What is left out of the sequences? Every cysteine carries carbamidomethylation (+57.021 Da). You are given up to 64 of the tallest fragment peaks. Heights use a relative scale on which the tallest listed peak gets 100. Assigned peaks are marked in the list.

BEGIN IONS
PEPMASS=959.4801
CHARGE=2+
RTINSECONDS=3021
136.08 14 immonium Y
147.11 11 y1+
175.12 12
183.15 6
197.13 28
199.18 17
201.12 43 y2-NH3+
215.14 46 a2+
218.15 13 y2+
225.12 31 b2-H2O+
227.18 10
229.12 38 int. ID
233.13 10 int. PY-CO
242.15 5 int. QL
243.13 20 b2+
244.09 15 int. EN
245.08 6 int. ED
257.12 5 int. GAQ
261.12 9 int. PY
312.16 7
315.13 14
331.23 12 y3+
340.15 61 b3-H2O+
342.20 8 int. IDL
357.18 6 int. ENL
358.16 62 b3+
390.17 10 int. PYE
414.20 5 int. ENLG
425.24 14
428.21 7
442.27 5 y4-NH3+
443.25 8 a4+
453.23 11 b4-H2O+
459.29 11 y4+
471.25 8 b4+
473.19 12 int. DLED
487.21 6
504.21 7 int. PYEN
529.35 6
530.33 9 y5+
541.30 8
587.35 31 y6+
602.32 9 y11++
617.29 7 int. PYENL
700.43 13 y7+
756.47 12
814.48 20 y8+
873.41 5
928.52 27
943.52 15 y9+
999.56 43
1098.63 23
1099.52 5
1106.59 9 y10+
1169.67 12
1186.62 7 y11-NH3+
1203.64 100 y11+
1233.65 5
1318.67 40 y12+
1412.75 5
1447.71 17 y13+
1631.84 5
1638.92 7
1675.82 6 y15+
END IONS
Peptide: EIDLEDPYENLGAQLAK (99%)
Formula: C84H132N20O31
Precursor mass error: +4.6 ppm
Matched intensity: 73%
Bonds covered: 15 of 16
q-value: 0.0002
Protein's organism: Coprothermobacter proteolyticus
Neutral mass: 1916.946 Da
Residues whose order the peaks leave open: E1-I2

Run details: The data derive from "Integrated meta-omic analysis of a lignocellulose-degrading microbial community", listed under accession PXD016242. Cells separated from substrate by centrifugation, bead-beating lysis, SDS-PAGE with each lane cut into 16 slices, in-gel trypsin digestion, C18 desalting; nanoLC-MS/MS on Q Exactive, 90 min gradient, data-dependent top-10, label-free quantification. The digesting enzyme was trypsin. Instrument: Q Exactive, HCD.